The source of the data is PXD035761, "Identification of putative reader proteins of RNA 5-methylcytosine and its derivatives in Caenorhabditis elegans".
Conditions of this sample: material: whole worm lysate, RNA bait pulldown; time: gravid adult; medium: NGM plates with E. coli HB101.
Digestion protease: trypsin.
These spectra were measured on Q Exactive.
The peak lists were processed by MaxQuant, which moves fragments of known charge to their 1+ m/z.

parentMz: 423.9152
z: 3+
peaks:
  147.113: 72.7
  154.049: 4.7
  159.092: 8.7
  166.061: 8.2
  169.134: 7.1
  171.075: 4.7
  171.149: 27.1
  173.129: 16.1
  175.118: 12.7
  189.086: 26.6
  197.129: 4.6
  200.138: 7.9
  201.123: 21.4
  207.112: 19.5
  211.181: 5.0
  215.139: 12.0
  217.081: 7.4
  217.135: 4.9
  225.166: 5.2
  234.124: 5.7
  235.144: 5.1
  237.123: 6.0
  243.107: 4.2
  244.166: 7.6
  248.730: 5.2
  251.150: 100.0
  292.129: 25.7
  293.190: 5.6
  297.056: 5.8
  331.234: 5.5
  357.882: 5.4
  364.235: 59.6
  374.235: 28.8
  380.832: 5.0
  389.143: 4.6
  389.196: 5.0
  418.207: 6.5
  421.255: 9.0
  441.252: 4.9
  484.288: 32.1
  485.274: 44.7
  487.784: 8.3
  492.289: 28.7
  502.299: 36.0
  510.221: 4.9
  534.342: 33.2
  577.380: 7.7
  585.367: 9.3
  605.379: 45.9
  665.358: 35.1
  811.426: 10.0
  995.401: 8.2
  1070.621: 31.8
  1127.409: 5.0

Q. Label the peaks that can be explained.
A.
y1: 147.113
internal-QN: 243.107
b2: 251.150
internal-YQ: 292.129
b3: 364.235
y3: 374.235
internal-HILG: 421.255
y4-H2O: 484.288
y4-NH3: 485.274
y4: 502.299
b5: 534.342
a6: 577.380
b6: 605.379
y5: 665.358

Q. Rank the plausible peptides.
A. IHILGAYQNLK
Certainty: near certain

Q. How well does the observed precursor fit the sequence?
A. Taking 423.9153 as the calculated m/z, the error equals -0.3 ppm.

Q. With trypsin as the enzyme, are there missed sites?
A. There are none.

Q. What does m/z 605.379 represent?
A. m/z 605.379: b6, the first 6 residues (IHILGA), charge 1+.